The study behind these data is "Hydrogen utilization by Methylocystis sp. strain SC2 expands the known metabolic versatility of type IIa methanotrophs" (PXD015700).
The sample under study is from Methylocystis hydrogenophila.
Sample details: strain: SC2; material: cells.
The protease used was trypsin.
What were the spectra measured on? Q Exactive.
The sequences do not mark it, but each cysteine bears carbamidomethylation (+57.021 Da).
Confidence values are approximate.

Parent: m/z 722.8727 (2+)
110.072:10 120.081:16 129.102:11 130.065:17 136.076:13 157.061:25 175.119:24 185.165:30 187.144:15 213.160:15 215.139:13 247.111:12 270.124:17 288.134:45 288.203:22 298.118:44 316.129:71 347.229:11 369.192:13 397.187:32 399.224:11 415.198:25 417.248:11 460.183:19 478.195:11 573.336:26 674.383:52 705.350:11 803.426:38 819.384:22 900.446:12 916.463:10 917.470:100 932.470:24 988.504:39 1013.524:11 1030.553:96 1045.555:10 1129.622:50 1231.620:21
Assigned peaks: 175.119 y1 | 288.203 y2 | 417.248 y3 | 573.336 y5 | 674.383 y6 | 803.426 y7 | 917.470 y8 | 1030.553 y9 | 1129.622 y10 | 316.129 b2 | 415.198 b3 | 900.446 y8-NH3 | 1013.524 y9-NH3 | 298.118 b2-H2O | 397.187 b3-H2O | 288.134 a2 | 185.165 internal-VL-CO | 213.160 internal-VL | 399.224 internal-GVEL
Candidates, best first:
  EWVLNETGVELR - very strong
PTMs: none
Theoretical neutral mass: 1443.7358 Da
Matched intensity: 68%
Bonds covered: 9 of 11
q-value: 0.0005
Neutral mass: 1443.731 Da